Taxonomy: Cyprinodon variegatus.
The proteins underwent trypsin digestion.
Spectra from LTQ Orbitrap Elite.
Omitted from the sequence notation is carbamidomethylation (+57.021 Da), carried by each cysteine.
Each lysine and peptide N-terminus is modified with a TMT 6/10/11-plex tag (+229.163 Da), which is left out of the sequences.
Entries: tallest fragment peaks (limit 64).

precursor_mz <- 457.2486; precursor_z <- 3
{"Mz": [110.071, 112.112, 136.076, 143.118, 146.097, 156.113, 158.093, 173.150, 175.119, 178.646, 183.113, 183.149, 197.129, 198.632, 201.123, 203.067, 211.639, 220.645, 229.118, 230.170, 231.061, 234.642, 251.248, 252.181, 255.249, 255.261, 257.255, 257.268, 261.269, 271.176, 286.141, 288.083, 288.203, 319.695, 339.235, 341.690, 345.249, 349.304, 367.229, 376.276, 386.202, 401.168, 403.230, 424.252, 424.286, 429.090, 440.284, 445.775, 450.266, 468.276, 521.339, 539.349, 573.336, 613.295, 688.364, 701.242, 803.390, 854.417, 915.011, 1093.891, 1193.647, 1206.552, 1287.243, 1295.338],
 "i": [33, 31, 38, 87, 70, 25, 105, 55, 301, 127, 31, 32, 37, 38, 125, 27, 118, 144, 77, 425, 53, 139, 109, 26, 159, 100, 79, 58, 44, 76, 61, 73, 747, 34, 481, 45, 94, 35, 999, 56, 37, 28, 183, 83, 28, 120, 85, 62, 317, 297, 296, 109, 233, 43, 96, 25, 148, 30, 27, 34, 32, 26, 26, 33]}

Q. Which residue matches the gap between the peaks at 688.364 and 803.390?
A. The gap is 115.026, which matches aspartate (D), residue mass 115.027.

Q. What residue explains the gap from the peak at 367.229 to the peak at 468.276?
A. For a gap of 101.047, the match is threonine (T), with residue mass 101.048.

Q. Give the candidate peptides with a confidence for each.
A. HTVDDGLDLR
Probability correct: 0.99

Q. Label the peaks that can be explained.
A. 175.119 [y(1)] | 288.203 [y(2)] | 403.230 [y(3)] | 573.336 [y(5)] | 688.364 [y(6)] | 803.390 [y(7)] | 367.229 [b(1)] | 468.276 [b(2)] | 234.642 [b(2)²⁺] | 341.690 [b(4)²⁺] | 854.417 [b(6)] | 158.093 [y(1)-NH3] | 271.176 [y(2)-NH3] | 386.202 [y(3)-NH3] | 450.266 [b(2)-H2O] | 339.235 [a(1)] | 440.284 [a(2)] | 539.349 [a(3)] | 183.113 [internal TV-H2O] | 201.123 [internal TV] | 203.067 [internal DD-CO] | 229.118 [internal LD] | 231.061 [internal DD] | 286.141 [internal DGL] | 288.083 [internal DDG] | 401.168 [internal DDGL] | 110.071 [immonium H] | 230.170 [cleaved tag]

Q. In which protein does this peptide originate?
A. Cullin-associated and neddylation-dissociated 1 (A0A3Q2GPY2), residues 1077 to 1086.

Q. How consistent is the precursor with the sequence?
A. The m/z should be 457.2473 in theory, so the error is +2.9 ppm.

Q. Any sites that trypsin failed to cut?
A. None.

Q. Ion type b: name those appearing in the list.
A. b1, b2, b4 and b6.